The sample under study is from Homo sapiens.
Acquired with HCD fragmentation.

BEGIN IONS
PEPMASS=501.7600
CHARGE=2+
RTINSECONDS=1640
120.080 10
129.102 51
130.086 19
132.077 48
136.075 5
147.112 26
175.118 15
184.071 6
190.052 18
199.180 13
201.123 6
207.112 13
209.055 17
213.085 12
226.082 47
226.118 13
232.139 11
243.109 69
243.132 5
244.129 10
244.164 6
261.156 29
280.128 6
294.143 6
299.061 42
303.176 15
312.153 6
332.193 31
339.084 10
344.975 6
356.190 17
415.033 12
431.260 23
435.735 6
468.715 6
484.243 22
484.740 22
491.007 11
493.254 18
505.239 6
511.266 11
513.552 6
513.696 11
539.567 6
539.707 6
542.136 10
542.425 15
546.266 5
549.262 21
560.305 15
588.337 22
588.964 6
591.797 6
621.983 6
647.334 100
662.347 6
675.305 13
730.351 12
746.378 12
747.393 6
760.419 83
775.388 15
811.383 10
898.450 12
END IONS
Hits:
1. NQLSEVANK	0.90
Modified residues: none; Theoretical neutral mass: 1001.5142 Da; Precursor mass error: -8.7 ppm; From protein: Nucleolar and coiled-body phosphoprotein 1 (NOLC1, Q14978); Protein positions: 25-33; Species: Homo sapiens; Residues whose order the peaks leave open: N1-Q2
Identified fragments: 147.112 [y1], 261.156 [y2], 332.193 [y3], 431.260 [y4], 560.305 [y5], 647.334 [y6], 760.419 [y7], 243.109 [b2], 356.190 [b3], 129.102 [y1-18], 130.086 [y1-17], 244.129 [y2-17], 435.735 [y8-18^2], 226.082 [b2-17], 493.254 [prec-17^2], 201.123 [internal LS]